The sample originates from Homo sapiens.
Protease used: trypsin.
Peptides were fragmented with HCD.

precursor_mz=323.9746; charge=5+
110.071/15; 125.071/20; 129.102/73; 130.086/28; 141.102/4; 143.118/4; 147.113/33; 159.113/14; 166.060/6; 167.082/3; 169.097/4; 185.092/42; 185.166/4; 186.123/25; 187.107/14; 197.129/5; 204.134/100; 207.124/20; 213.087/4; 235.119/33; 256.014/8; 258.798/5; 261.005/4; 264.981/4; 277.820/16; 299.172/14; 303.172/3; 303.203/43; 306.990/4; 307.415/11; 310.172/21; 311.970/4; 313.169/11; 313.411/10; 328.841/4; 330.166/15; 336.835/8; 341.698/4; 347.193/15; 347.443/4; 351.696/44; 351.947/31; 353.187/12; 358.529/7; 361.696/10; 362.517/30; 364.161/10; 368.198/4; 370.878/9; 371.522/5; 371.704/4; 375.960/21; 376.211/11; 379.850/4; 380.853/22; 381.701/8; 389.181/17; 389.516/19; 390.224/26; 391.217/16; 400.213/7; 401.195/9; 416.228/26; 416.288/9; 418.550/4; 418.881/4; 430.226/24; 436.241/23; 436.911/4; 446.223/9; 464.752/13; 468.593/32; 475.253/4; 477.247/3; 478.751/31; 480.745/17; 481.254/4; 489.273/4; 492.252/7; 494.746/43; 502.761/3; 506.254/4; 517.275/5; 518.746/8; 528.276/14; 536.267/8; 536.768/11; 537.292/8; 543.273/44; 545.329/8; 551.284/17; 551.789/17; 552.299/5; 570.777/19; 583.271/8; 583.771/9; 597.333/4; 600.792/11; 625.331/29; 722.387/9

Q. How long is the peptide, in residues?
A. Its length is 14 residues.

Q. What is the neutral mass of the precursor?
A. 1614.837 Da, found by subtracting 1.00728 from the m/z and multiplying the difference by 5.

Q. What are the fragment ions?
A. [(110.071, "Imm-H"), (129.102, "y1-H2O"), (130.086, "y1-NH3"), (147.113, "y1"), (185.092, "a2"), (186.123, "y2-H2O"), (187.107, "y2-NH3"), (204.134, "y2"), (213.087, "b2"), (303.203, "y3"), (341.698, "y6^2"), (364.161, "internal-PHE"), (390.224, "y7^2"), (391.217, "internal-PHR"), (416.288, "y4"), (436.241, "y11^3"), (468.593, "y12^3"), (477.247, "internal-PHEL"), (528.276, "internal-HRPH"), (536.267, "b9^2"), (545.329, "y5"), (600.792, "b10^2"), (625.331, "internal-PHRPH"), (722.387, "internal-PPHRPH")]

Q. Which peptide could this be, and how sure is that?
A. DPPHRPHPHELVGK, firm

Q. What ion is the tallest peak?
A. The peak at m/z 204.134 is y2: the last 2 residues (GK), charge 1+.

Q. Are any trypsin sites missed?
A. None were missed.